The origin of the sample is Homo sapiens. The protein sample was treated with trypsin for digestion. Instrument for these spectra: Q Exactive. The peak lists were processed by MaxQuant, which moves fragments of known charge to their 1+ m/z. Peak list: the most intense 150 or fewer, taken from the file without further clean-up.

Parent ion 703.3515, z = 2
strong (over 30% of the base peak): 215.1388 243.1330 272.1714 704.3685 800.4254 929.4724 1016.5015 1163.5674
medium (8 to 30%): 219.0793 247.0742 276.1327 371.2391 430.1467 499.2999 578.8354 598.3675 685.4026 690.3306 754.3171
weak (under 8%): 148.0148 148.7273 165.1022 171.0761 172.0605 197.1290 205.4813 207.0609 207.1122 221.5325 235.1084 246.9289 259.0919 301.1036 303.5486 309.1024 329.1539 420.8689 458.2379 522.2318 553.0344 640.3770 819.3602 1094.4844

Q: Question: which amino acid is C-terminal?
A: Arginine (R).

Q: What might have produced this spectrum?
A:
#1 LEFSEDSVQVPR | 0.99

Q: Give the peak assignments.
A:
mz,ion
197.1290,int. VP
207.1122,int. FS-CO
215.1388,a2
235.1084,int. FS
243.1330,b2
272.1714,y2
371.2391,y3
499.2999,y4
598.3675,y5
685.4026,y6
800.4254,y7
929.4724,y8
1016.5015,y9
1163.5674,y10